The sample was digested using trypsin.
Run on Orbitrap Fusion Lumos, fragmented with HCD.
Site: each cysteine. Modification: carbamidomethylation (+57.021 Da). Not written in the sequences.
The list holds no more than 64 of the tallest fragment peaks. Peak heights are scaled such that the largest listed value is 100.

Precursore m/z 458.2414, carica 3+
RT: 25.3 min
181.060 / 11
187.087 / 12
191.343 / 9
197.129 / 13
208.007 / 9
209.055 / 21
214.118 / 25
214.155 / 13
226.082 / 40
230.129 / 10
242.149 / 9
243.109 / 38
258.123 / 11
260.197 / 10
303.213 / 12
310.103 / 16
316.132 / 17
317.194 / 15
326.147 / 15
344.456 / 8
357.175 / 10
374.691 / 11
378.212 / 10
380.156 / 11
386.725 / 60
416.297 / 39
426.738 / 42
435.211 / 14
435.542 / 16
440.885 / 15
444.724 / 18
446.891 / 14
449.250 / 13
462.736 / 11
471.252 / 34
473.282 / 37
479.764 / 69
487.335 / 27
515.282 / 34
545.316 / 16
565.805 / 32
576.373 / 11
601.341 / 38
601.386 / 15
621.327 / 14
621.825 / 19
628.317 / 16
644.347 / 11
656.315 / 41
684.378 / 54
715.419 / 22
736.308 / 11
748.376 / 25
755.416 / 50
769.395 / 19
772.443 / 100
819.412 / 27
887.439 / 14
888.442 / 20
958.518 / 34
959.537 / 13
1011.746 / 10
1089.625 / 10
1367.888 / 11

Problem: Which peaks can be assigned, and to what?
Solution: y2 303.213, y3 416.297, y4 487.335, y6 715.419, y7 772.443, y7++ 386.725, y8 958.518, y8++ 479.764, y9++ 515.282, y10++ 565.805, b2 243.109, y7-NH3 755.416, y7-NH3++ 378.212, y8-NH3++ 471.252, y11-NH3++ 621.327, b2-NH3 226.082, b3-H2O 326.147, int AW-CO 230.129, int AW 258.123, y11-NH3++ iso1 621.825

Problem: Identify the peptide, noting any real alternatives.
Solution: NQTAWGNNALRK
Assignment confidence: confident
Next best: none found

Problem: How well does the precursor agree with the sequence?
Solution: The mass error is +1.2 ppm, as the calculated m/z is 458.2409.

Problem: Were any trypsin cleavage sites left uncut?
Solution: 1; cleavage was missed after R11.